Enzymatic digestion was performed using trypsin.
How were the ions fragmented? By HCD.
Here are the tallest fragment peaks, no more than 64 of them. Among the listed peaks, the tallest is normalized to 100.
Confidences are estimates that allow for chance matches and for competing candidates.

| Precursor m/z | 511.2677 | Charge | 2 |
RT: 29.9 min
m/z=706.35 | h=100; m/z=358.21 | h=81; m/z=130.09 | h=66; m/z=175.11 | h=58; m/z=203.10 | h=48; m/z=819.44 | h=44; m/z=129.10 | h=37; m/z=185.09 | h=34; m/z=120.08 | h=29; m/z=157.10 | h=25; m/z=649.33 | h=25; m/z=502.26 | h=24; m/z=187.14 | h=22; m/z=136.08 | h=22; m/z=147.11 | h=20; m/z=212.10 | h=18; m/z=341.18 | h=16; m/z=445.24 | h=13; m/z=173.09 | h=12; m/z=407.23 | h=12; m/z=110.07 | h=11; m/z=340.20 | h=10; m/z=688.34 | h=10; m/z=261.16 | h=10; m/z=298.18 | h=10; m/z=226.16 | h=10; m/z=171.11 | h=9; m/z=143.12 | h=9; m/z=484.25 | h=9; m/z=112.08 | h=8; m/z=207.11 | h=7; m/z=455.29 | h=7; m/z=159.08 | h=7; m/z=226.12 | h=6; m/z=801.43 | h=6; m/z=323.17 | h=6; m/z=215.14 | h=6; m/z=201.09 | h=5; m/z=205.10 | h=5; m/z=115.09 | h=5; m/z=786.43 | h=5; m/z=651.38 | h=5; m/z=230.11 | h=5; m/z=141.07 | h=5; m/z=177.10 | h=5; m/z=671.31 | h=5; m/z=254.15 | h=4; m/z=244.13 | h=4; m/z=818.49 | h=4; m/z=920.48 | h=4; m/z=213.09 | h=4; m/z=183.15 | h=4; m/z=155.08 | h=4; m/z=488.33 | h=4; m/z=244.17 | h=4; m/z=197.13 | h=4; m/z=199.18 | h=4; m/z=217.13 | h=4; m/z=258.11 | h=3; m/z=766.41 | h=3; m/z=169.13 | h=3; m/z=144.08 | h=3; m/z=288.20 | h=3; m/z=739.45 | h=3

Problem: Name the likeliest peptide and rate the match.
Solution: {"TTIGFGSPNK": "99%"}

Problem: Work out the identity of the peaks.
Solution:
- 147.11: y1
- 261.16: y2
- 358.21: y3
- 445.24: y4
- 502.26: y5
- 649.33: y6
- 706.35: y7
- 819.44: y8
- 920.48: y9
- 203.10: b2
- 129.10: y1-H2O
- 130.09: y1-NH3
- 244.13: y2-NH3
- 340.20: y3-H2O
- 341.18: y3-NH3
- 484.25: y5-H2O
- 688.34: y7-H2O
- 801.43: y8-H2O
- 185.09: b2-H2O
- 298.18: b3-H2O
- 175.11: a2
- 143.12: int IG-CO
- 171.11: int IG
- 177.10: int GF-CO
- 187.14: int TI-CO
- 197.13: int TI-H2O
- 205.10: int GF
- 212.10: int PN
- 215.14: int TI
- 120.08: immonium F